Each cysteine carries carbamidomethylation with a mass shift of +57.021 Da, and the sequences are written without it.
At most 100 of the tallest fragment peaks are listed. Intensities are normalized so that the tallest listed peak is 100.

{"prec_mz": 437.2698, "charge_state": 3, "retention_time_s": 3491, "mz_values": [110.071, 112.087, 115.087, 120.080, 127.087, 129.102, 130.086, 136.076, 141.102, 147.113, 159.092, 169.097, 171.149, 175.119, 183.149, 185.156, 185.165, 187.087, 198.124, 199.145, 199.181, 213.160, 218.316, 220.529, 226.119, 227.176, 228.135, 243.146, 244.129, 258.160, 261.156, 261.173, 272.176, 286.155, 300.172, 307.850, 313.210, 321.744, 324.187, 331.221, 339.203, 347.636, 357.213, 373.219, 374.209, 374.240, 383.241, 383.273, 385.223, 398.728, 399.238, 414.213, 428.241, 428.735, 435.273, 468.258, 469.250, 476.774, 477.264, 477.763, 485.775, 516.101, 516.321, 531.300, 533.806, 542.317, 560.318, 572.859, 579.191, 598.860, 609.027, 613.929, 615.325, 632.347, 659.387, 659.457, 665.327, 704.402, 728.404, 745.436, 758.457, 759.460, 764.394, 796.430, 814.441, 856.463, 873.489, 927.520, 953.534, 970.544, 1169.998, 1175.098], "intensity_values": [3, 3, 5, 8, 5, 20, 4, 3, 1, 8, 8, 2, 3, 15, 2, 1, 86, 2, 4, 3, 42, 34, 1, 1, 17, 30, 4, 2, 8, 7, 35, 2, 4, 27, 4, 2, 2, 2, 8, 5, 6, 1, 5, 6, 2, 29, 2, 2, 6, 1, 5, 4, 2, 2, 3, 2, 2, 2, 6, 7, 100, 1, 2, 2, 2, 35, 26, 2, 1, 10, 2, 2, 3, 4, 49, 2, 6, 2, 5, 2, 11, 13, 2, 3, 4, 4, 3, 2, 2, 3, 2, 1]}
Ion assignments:
y1 175.119
y2 331.221
y4 531.300
y5 632.347
y6 745.436
y6(2+) 373.219
y7 873.489
y8 970.544
y8(2+) 485.775
y8(3+) 324.187
y9(2+) 542.317
y10(2+) 598.860
b2 227.176
y2-18 313.210
y5-17 615.325
y6-17 728.404
y7-17 856.463
y7-18(2+) 428.241
y7-17(2+) 428.735
y8-18(2+) 476.774
y8-17(2+) 477.264
y9-17(2+) 533.806
a2 199.181
int IPQ 339.203
immonium R-17 112.087
y8-17(2+) 13C 477.763
Best hit: LLIPQLTAERR [0.99]
Precursor mass error: -0.2 ppm
Explained intensity: 38%
Cleavages seen: 9 of 10
Observed mass: 1308.788 Da
Residues the ladder does not order: A8-E9

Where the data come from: The protein sample was treated with trypsin for digestion. Note that the data were acquired on Orbitrap Exploris 480 with HCD fragmentation.